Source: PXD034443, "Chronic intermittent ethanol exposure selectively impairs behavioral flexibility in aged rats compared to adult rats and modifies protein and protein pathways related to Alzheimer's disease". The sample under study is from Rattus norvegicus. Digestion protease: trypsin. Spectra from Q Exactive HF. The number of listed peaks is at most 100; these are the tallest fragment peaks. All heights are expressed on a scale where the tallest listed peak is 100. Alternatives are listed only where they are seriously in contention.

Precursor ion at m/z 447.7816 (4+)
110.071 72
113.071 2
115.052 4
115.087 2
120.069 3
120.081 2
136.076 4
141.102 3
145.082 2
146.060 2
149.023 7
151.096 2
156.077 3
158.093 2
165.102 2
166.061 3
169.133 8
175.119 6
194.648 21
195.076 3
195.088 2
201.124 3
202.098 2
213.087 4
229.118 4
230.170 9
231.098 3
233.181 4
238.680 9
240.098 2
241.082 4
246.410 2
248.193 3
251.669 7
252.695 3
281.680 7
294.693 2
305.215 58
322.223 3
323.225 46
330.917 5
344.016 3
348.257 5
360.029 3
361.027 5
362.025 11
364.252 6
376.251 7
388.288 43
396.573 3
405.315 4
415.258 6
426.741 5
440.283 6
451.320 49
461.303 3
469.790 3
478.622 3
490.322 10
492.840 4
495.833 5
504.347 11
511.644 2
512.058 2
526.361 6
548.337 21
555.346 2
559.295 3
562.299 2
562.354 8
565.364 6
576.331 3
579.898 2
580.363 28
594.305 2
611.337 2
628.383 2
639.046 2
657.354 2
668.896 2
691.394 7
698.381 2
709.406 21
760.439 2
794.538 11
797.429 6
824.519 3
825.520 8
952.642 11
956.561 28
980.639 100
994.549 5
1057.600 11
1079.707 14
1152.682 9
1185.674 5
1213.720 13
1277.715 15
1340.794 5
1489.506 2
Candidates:
  K[+304.2071]DK[+304.2071]VEEK[+304.2071]	likely
  [+304.2071]-KDK[+304.2071]VEEK[+304.2071]	long shot
Localization is not certain.
Protein: Parathymosin (Ptms, P04550) | Position in protein: 21-27 | Taxon: Rattus norvegicus | Precursor neutral mass: 1787.097 Da
Matched peaks for the leading candidate:
  980.64 b3
  305.22 intact tag
  451.32 y1
  580.36 y2
  548.34 b2
  709.41 y3
  1079.71 b4
  952.64 a3
  562.35 y2-H2O
  691.39 y3-H2O
  281.68 y2-H2O++
  405.32 a1